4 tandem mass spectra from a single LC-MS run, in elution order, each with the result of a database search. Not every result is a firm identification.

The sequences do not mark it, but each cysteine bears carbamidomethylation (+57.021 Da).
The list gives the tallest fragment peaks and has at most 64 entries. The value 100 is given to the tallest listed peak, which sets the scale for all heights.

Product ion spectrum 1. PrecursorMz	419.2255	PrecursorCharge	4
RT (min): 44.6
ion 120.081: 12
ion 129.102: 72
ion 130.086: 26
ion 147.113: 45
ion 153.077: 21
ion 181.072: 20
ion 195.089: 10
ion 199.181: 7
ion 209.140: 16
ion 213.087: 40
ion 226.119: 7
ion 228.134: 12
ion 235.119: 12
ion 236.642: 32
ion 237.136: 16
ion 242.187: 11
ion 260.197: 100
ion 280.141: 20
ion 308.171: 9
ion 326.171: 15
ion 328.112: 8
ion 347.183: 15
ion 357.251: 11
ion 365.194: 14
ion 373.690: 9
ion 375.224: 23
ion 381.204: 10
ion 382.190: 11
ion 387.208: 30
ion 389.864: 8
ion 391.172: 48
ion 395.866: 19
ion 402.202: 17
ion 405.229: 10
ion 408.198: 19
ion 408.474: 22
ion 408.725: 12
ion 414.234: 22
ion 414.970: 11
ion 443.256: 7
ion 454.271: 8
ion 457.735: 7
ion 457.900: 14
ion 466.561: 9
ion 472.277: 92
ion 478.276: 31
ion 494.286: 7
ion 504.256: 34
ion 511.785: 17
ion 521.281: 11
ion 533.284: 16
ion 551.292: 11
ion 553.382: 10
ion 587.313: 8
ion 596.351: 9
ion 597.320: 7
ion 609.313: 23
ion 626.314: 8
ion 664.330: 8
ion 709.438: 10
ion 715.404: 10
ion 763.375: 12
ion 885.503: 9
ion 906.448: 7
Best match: [Carbamyl]-HVQLMHGIKDPDLK
Posterior probability: 0.99
Alternative assignments: -
Peaks accounted for:
ion 120.081: 12 "none"
ion 129.102: 72 "y1-H2O"
ion 130.086: 26 "y1-NH3"
ion 147.113: 45 "y1"
ion 153.077: 21 "a1"
ion 181.072: 20 "b1"
ion 195.089: 10 "int(HG)"
ion 199.181: 7 "none"
ion 209.140: 16 "none"
ion 213.087: 40 "int(DP)"
ion 226.119: 7 "none"
ion 228.134: 12 "int(VQ)"
ion 235.119: 12 "none"
ion 236.642: 32 "y4++"
ion 237.136: 16 "none"
ion 242.187: 11 "y2-H2O"
ion 260.197: 100 "y2"
ion 280.141: 20 "b2"
ion 308.171: 9 "int(HGI)"
ion 326.171: 15 "int(PDL)"
ion 328.112: 8 "int(DPD)"
ion 347.183: 15 "none"
ion 357.251: 11 "none"
ion 365.194: 14 "none"
ion 373.690: 9 "none"
ion 375.224: 23 "y3"
ion 381.204: 10 "none"
ion 382.190: 11 "int(LMH)"
ion 387.208: 30 "none"
ion 389.864: 8 "none"
ion 391.172: 48 "b3-NH3"
ion 395.866: 19 "none"
ion 402.202: 17 "none"
ion 405.229: 10 "none"
ion 408.198: 19 "b3"
ion 408.474: 22 "none"
ion 408.725: 12 "none"
ion 414.234: 22 "int(GIKD)"
ion 414.970: 11 "p-NH3++++"
ion 443.256: 7 "y8++"
ion 454.271: 8 "y4-H2O"
ion 457.735: 7 "none"
ion 457.900: 14 "none"
ion 466.561: 9 "none"
ion 472.277: 92 "y4"
ion 478.276: 31 "none"
ion 494.286: 7 "none"
ion 504.256: 34 "b4-NH3"
ion 511.785: 17 "y9++"
ion 521.281: 11 "b4"
ion 533.284: 16 "none"
ion 551.292: 11 "none"
ion 553.382: 10 "none"
ion 587.313: 8 "none"
ion 596.351: 9 "none"
ion 597.320: 7 "none"
ion 609.313: 23 "none"
ion 626.314: 8 "none"
ion 664.330: 8 "none"
ion 709.438: 10 "none"
ion 715.404: 10 "y6"
ion 763.375: 12 "none"
ion 885.503: 9 "y8"
ion 906.448: 7 "none"

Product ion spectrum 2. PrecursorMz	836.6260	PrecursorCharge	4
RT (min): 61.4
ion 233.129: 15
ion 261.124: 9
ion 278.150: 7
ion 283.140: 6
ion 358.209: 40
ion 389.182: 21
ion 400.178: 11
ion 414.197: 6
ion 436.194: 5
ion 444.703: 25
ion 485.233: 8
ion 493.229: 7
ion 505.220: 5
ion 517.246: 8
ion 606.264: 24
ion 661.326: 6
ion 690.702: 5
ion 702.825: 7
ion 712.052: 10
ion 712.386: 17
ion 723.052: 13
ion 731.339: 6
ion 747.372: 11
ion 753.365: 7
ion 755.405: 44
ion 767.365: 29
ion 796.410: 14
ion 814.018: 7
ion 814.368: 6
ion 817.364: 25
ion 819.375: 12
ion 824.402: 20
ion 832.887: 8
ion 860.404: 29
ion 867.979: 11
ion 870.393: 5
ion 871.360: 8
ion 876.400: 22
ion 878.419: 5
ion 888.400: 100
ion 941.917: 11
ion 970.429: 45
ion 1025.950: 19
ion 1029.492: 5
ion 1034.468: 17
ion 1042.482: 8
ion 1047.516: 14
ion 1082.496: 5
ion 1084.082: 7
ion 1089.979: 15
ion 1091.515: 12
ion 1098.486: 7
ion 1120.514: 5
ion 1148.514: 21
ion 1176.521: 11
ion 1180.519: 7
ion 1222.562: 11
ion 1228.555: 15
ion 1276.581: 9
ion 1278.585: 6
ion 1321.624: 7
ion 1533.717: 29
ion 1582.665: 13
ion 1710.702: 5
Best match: RNSM[Oxidation]TPNAPYQQGMSMPDVMGRMPYEPNK
Posterior probability: 0.99
Alternative assignments: -
Peaks accounted for:
ion 233.129: 15 "int(PY-CO)"
ion 261.124: 9 "int(PY)"
ion 278.150: 7 "none"
ion 283.140: 6 "int(PNA)"
ion 358.209: 40 "y3"
ion 389.182: 21 "int(PYQ)"
ion 400.178: 11 "b7-H2O++"
ion 414.197: 6 "none"
ion 436.194: 5 "b8-NH3++"
ion 444.703: 25 "b8++"
ion 485.233: 8 "none"
ion 493.229: 7 "b9++"
ion 505.220: 5 "b4"
ion 517.246: 8 "none"
ion 606.264: 24 "b5"
ion 661.326: 6 "y11++"
ion 690.702: 5 "none"
ion 702.825: 7 "b12++"
ion 712.052: 10 "none"
ion 712.386: 17 "none"
ion 723.052: 13 "none"
ion 731.339: 6 "b13++"
ion 747.372: 11 "y6"
ion 753.365: 7 "b7-CH4SO"
ion 755.405: 44 "none"
ion 767.365: 29 "y13++"
ion 796.410: 14 "none"
ion 814.018: 7 "none"
ion 814.368: 6 "none"
ion 817.364: 25 "b7"
ion 819.375: 12 "y21+++"
ion 824.402: 20 "b8-CH4SO"
ion 832.887: 8 "y14++"
ion 860.404: 29 "y7-H2O"
ion 867.979: 11 "none"
ion 870.393: 5 "b8-H2O"
ion 871.360: 8 "b8-NH3"
ion 876.400: 22 "y15++"
ion 878.419: 5 "y7"
ion 888.400: 100 "b8"
ion 941.917: 11 "y16++"
ion 970.429: 45 "y17++"
ion 1025.950: 19 "y18-NH3++"
ion 1029.492: 5 "none"
ion 1034.468: 17 "y18++"
ion 1042.482: 8 "none"
ion 1047.516: 14 "none"
ion 1082.496: 5 "none"
ion 1084.082: 7 "none"
ion 1089.979: 15 "y19-NH3++"
ion 1091.515: 12 "y9"
ion 1098.486: 7 "y19++"
ion 1120.514: 5 "none"
ion 1148.514: 21 "b10"
ion 1176.521: 11 "none"
ion 1180.519: 7 "none"
ion 1222.562: 11 "y10"
ion 1228.555: 15 "y21++"
ion 1276.581: 9 "b11"
ion 1278.585: 6 "none"
ion 1321.624: 7 "y11"
ion 1533.717: 29 "y13"
ion 1582.665: 13 "none"
ion 1710.702: 5 "none"

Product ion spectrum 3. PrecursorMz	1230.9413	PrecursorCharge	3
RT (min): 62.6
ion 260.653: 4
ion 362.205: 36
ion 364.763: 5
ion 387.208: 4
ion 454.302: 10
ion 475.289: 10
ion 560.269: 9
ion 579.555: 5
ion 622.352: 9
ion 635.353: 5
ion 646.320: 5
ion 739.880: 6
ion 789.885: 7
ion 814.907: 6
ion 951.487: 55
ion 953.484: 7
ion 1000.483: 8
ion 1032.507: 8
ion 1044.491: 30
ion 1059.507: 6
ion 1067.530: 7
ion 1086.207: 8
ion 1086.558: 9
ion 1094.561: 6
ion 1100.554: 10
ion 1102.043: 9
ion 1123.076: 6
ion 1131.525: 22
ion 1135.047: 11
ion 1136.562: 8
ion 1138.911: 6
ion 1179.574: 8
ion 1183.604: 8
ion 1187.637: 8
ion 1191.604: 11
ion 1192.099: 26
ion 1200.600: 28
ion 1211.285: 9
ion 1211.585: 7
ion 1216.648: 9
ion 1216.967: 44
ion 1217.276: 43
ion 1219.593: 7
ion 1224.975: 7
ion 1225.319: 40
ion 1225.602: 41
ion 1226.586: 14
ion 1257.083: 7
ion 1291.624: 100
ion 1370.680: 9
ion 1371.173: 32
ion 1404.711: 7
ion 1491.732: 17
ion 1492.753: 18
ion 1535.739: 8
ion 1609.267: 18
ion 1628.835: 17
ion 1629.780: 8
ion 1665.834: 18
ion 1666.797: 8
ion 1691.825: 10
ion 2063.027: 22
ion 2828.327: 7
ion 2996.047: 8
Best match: [Carbamyl]-LEPTQGHRTSENLALTGVDHSLPQDGSNAFISQK
Posterior probability: 0.60
Alternative assignments: something else 0.40
Peaks accounted for:
ion 260.653: 4 "none"
ion 362.205: 36 "y3"
ion 364.763: 5 "none"
ion 387.208: 4 "none"
ion 454.302: 10 "none"
ion 475.289: 10 "y4"
ion 560.269: 9 "none"
ion 579.555: 5 "none"
ion 622.352: 9 "y5"
ion 635.353: 5 "none"
ion 646.320: 5 "y12++"
ion 739.880: 6 "none"
ion 789.885: 7 "none"
ion 814.907: 6 "y15++"
ion 951.487: 55 "y9"
ion 953.484: 7 "none"
ion 1000.483: 8 "none"
ion 1032.507: 8 "none"
ion 1044.491: 30 "none"
ion 1059.507: 6 "none"
ion 1067.530: 7 "none"
ion 1086.207: 8 "none"
ion 1086.558: 9 "none"
ion 1094.561: 6 "none"
ion 1100.554: 10 "b20++"
ion 1102.043: 9 "none"
ion 1123.076: 6 "none"
ion 1131.525: 22 "none"
ion 1135.047: 11 "b21-H2O++"
ion 1136.562: 8 "none"
ion 1138.911: 6 "none"
ion 1179.574: 8 "none"
ion 1183.604: 8 "none"
ion 1187.637: 8 "none"
ion 1191.604: 11 "b22-H2O++"
ion 1192.099: 26 "b22-NH3++"
ion 1200.600: 28 "b22++"
ion 1211.285: 9 "none"
ion 1211.585: 7 "none"
ion 1216.648: 9 "none"
ion 1216.967: 44 "none"
ion 1217.276: 43 "none"
ion 1219.593: 7 "none"
ion 1224.975: 7 "none"
ion 1225.319: 40 "none"
ion 1225.602: 41 "none"
ion 1226.586: 14 "none"
ion 1257.083: 7 "none"
ion 1291.624: 100 "y12"
ion 1370.680: 9 "b25++"
ion 1371.173: 32 "none"
ion 1404.711: 7 "y13"
ion 1491.732: 17 "y14"
ion 1492.753: 18 "none"
ion 1535.739: 8 "none"
ion 1609.267: 18 "none"
ion 1628.835: 17 "y15"
ion 1629.780: 8 "none"
ion 1665.834: 18 "none"
ion 1666.797: 8 "none"
ion 1691.825: 10 "none"
ion 2063.027: 22 "b19"
ion 2828.327: 7 "none"
ion 2996.047: 8 "none"

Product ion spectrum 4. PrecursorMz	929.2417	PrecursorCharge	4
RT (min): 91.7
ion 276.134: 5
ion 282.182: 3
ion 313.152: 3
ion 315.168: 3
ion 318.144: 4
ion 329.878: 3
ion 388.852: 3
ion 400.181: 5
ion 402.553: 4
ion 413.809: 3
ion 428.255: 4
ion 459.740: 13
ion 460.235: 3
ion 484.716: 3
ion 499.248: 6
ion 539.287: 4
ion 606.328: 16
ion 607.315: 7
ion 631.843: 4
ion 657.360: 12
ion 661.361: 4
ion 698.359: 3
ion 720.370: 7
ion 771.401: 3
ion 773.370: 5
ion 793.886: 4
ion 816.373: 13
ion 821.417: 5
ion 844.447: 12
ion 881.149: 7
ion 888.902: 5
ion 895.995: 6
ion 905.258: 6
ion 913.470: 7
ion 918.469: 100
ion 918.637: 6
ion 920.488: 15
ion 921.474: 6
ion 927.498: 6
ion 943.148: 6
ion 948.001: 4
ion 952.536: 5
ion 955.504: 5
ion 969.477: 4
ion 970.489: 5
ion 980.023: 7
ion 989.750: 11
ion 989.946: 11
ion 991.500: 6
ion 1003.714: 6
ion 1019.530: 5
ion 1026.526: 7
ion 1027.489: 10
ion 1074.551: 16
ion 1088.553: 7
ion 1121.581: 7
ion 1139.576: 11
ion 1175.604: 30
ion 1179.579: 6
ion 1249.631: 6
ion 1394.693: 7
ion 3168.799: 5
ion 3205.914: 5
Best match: VDGQVSETPLLGSSLVQNSILVDSVTGVPTNPSFQK picked at isotope +1
Posterior probability: 0.85
Alternative assignments: something else 0.15
Peaks accounted for:
ion 276.134: 5 "int(FQ)"
ion 282.182: 3 "none"
ion 313.152: 3 "int(PTN)"
ion 315.168: 3 "int(QVS)"
ion 318.144: 4 "none"
ion 329.878: 3 "none"
ion 388.852: 3 "none"
ion 400.181: 5 "b4"
ion 402.553: 4 "none"
ion 413.809: 3 "none"
ion 428.255: 4 "none"
ion 459.740: 13 "y8++"
ion 460.235: 3 "none"
ion 484.716: 3 "none"
ion 499.248: 6 "b5"
ion 539.287: 4 "none"
ion 606.328: 16 "y5"
ion 607.315: 7 "none"
ion 631.843: 4 "none"
ion 657.360: 12 "none"
ion 661.361: 4 "none"
ion 698.359: 3 "none"
ion 720.370: 7 "y6"
ion 771.401: 3 "none"
ion 773.370: 5 "none"
ion 793.886: 4 "none"
ion 816.373: 13 "b8"
ion 821.417: 5 "y7"
ion 844.447: 12 "none"
ion 881.149: 7 "none"
ion 888.902: 5 "none"
ion 895.995: 6 "none"
ion 905.258: 6 "none"
ion 913.470: 7 "none"
ion 918.469: 100 "y8"
ion 918.637: 6 "none"
ion 920.488: 15 "none"
ion 921.474: 6 "none"
ion 927.498: 6 "none"
ion 943.148: 6 "none"
ion 948.001: 4 "none"
ion 952.536: 5 "none"
ion 955.504: 5 "none"
ion 969.477: 4 "none"
ion 970.489: 5 "none"
ion 980.023: 7 "none"
ion 989.750: 11 "none"
ion 989.946: 11 "none"
ion 991.500: 6 "none"
ion 1003.714: 6 "none"
ion 1019.530: 5 "none"
ion 1026.526: 7 "b10"
ion 1027.489: 10 "none"
ion 1074.551: 16 "y10"
ion 1088.553: 7 "none"
ion 1121.581: 7 "b11-H2O"
ion 1139.576: 11 "b11"
ion 1175.604: 30 "y11"
ion 1179.579: 6 "b12-NH3"
ion 1249.631: 6 "none"
ion 1394.693: 7 "none"
ion 3168.799: 5 "none"
ion 3205.914: 5 "none"

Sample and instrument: Sample species: Homo sapiens. Sample conditions: strain: U2OS; treatment: untreated; time: 0 h; extract: His10-SUMO-2 conjugate purification (denaturing). Proteolysis was carried out with trypsin. Spectra were acquired by HCD fragmentation.